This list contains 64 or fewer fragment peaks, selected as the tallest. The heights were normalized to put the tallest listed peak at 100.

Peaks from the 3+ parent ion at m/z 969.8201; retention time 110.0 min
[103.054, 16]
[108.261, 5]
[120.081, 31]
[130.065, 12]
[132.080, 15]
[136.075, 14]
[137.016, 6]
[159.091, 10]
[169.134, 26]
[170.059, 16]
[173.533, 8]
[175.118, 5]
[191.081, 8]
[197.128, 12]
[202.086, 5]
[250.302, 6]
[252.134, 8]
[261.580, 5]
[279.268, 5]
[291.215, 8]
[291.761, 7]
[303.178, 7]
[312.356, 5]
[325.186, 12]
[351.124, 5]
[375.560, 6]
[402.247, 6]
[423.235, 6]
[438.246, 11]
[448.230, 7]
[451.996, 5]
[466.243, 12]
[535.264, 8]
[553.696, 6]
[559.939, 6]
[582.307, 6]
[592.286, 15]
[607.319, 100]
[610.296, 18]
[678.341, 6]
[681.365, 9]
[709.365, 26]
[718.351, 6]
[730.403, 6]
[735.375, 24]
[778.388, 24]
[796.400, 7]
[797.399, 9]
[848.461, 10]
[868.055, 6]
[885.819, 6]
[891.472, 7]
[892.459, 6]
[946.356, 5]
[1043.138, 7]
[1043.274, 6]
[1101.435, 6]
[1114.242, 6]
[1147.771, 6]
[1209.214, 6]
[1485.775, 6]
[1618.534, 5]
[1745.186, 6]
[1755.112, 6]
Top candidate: (+144.10)-ASYSGVSLFSNPVQYWEIQPSTFR
Assignment confidence: 90%
Could also be: none close
Calculated mass: 2906.4361 Da
Cleavages seen: 10 of 23
Protein match: Decorin (DCN, P07585)
Residues: 322-345
Organism: Homo sapiens
Neutral mass: 2906.438 Da
Order not fixed by the main ion series: A1-S2, S4-G5, L8-E17, P20-S21, T22-F23
Fragment annotation: 607.319 y(5), 120.081 Imm-F, 169.134 internal-PV-28, 709.365 b(6), 778.388 b(7)-18, 735.375 y(6), 610.296 b(5), 592.286 b(5)-18, 136.075 Imm-Y, 197.128 internal-PV, 325.186 internal-PVQ, 466.243 b(3), 438.246 a(3), 848.461 y(7), 159.091 Imm-W, 681.365 a(6), 535.264 b(4)-18, 796.400 b(7), 891.472 b(8)-18, 448.230 b(3)-18, 303.178 b(2), 423.235 y(3), 718.351 y(6)-17, 175.118 y(1)

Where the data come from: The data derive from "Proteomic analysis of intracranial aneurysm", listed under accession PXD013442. Source organism: Homo sapiens. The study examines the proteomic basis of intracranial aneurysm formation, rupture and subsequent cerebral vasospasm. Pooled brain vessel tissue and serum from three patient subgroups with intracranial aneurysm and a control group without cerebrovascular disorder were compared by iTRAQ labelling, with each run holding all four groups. Protease for the digest: trypsin. Data were collected with HCD fragmentation on LTQ Orbitrap.